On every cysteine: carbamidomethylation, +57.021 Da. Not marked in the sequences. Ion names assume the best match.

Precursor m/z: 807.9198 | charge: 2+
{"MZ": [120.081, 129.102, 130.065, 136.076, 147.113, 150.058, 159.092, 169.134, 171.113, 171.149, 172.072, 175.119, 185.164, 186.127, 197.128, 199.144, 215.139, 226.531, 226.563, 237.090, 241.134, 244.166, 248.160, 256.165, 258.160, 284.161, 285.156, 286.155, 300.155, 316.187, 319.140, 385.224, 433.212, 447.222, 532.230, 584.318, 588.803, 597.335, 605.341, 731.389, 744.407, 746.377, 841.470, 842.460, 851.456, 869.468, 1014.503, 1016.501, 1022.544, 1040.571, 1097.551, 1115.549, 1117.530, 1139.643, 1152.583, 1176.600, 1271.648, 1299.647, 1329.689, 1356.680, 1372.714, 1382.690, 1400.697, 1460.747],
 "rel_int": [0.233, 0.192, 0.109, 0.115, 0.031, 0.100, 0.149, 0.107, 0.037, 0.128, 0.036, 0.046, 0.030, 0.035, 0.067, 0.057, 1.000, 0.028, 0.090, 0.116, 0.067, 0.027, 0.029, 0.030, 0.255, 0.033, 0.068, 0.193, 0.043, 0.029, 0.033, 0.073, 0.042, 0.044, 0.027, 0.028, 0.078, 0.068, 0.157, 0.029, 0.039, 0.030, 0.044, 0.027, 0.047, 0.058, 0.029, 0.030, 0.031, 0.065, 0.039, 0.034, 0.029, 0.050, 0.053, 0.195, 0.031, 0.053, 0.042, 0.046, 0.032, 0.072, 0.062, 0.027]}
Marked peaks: y2 +PV (215.139), y3 +T (316.187), y7 (746.377), y10 +FSH (1117.530), y12 +VL (1329.689), b2 +WV (286.155), b3 +V (385.224), b7 (869.468), b10 +PAD (1152.583), b11 +F (1299.647), b12 +T (1400.697), y2-H2O (197.128), y8-H2O(2+) (433.212), b7-H2O (851.456), b12-H2O (1382.690), a2 (258.160), a7 (841.470), internal VV-CO (171.149), internal VV (199.144), immonium F (120.081), immonium W (159.092)
Possible peptides: {"WVVLFSHPADFTPV": 0.99}
Calculated mass: 1613.8242 Da | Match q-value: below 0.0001 | Protein: Peroxiredoxin (Ferpe_1805, H9UEB5) | Observed mass: 1613.825 Da | Termini: one end was not made by the enzyme

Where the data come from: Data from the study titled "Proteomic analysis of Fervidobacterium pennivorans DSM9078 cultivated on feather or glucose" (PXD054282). The sample under study is from Fervidobacterium pennivorans DSM 9078. Proteins were cut into peptides with trypsin. The peptides were measured on Orbitrap Exploris 480.